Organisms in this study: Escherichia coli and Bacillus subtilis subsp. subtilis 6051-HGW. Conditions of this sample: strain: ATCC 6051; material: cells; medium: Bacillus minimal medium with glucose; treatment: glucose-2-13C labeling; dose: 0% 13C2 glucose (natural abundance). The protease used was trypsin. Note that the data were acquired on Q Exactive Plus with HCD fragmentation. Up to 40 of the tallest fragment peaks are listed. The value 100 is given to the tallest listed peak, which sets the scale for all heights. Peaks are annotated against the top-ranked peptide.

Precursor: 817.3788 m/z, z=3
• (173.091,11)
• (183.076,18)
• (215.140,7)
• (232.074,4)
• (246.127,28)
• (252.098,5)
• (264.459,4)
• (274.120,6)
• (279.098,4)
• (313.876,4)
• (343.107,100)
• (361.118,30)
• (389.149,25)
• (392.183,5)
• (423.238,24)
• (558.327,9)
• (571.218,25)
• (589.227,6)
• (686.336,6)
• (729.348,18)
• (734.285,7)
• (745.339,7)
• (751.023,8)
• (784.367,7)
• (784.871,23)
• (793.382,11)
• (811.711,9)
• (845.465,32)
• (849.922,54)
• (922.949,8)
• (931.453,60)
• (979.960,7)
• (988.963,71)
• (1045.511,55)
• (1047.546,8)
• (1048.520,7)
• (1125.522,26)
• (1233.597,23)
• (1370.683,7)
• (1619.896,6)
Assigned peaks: y5 558.327, y7 +MR 845.465, y7^2+ 423.238, y10 +WSD 1233.597, y11 +H 1370.683, y12^2+ +S 729.348, y13^2+ +Q 793.382, y14^2+ +I 849.922, y15^2+ +Y 931.453, y16^2+ +D 988.963, y17^2+ +L 1045.511, y18^2+ +C(+57.02) 1125.522, b3 +EAC(+57.02) 361.118, b5 +LD 589.227, y13-18^2+ 784.367, y13-17^2+ 784.871, y15-17^2+ 922.949, y16-18^2+ 979.960, b2-18 183.076, b3-18 343.107, b5-18 571.218, b6-18 734.285, a2 173.091, precursor-17^3+ 811.711, int(AC(+57.02)) 232.074, int(C(+57.02)L-28) 246.127, int(C(+57.02)L) 274.120, int(DY) 279.098, int(C(+57.02)LD) 389.149, int(LDY) 392.183
Putative IDs:
- EAC(+57.02)LDYIQSHWSDMRPNSLK: confident
Mods: carbamidomethylation on C3; Chemical formula: C105H160N30O34S2; Theoretical neutral mass: 2449.1155 Da; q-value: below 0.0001; Taxon: Bacillus subtilis